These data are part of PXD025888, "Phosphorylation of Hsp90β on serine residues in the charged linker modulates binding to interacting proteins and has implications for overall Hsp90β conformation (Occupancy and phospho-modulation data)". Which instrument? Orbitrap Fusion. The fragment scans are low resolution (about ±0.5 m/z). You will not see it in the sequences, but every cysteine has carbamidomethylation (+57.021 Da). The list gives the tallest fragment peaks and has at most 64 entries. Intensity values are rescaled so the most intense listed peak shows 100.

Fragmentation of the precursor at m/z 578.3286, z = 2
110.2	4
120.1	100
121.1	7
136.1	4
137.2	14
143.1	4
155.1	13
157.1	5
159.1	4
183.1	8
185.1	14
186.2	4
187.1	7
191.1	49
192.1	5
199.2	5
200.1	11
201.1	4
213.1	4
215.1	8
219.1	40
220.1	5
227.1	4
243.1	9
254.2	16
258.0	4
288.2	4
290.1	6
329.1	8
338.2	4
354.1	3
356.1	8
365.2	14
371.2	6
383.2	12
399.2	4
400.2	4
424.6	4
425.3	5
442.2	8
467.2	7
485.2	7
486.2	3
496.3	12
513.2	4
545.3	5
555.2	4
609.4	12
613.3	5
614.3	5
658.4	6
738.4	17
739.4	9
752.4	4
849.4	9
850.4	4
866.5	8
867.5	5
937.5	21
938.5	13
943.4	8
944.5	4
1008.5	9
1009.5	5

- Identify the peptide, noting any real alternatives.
  1. FAAQELIEVK[+8.0142], probability 99%

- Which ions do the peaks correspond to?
  y1-H2O at 137.2 | y1 at 155.1 | a2 at 191.1 | b2 at 219.1 | y2 at 254.2 | b3 at 290.1 | y3-H2O at 365.2 | y3 at 383.2 | y4 at 496.3 | y5 at 609.4 | y6 at 738.4 | y6 iso1 at 739.4 | y7-NH3 at 849.4 | y7-NH3 iso1 at 850.4 | y7 at 866.5 | y7 iso1 at 867.5 | y8 at 937.5 | y8 iso1 at 938.5 | y9 at 1008.5 | y9 iso1 at 1009.5

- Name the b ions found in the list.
  b2 and b3.